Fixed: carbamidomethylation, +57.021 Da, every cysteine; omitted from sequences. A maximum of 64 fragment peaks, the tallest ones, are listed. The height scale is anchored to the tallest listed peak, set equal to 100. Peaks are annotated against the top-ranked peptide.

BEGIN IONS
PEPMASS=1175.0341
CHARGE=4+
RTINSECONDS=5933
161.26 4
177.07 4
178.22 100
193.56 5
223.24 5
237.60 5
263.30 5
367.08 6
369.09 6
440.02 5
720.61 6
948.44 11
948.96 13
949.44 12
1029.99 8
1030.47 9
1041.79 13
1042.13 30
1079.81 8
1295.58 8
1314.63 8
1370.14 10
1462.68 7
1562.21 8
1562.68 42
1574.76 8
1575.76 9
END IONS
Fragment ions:
m/z 948.44: y16^2
m/z 1029.99: y17^2 +Y
m/z 1295.58: y21^2
m/z 1041.79: y25^3
m/z 1574.76: b14
m/z 1042.13: y25^3 iso1
m/z 1575.76: b14 iso1
Leading candidate: SLSDIK(gg)GAADEIM(ox)LPCEFCEELYPEELLIDHQTSCNPSR
Estimated confidence: weak
Precursor neutral mass: 4696.107 Da

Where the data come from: Sample: Homo sapiens. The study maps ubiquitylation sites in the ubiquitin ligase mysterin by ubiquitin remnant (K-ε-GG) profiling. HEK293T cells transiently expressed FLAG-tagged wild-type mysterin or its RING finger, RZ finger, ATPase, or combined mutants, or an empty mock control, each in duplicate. For digestion, trypsin was used. Peptides were fragmented with HCD and the spectra were recorded on Orbitrap Fusion Lumos.